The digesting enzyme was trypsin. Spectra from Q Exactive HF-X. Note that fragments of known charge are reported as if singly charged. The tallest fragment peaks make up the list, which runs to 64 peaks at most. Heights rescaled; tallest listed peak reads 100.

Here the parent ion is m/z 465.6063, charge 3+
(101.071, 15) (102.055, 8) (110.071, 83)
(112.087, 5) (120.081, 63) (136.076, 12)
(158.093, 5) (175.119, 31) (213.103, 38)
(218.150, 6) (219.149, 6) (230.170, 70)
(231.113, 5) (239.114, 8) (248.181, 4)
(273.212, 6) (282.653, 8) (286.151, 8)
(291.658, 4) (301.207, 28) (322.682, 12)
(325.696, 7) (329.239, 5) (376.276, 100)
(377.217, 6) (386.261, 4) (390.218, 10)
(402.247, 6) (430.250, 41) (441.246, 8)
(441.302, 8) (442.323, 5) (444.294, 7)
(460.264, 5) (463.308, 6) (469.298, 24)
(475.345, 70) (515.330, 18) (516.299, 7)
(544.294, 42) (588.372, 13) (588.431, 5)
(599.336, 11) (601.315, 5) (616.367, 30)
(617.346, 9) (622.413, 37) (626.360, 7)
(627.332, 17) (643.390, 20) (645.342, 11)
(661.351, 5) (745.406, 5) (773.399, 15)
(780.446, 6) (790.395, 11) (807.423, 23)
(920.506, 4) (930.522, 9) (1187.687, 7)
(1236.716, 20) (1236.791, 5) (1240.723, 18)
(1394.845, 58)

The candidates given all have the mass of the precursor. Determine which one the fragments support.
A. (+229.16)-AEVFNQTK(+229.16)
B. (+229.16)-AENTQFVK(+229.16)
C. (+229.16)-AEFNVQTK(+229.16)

Choose B, (+229.16)-AENTQFVK(+229.16). Series b and y, matched ions: 3 for A, 8 for B and 3 for C.

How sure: 0.99
Assignments: 101.071 imm(Q); 102.055 imm(E); 120.081 imm(F); 230.170 intact tag; 273.212 a(1); 301.207 b(1); 376.276 y(1); 430.250 b(2); 475.345 y(2); 516.299 a(3); 544.294 b(3); 617.346 a(4); 622.413 y(3); 627.332 b(4)-H2O; 645.342 b(4); 745.406 a(5); 773.399 b(5)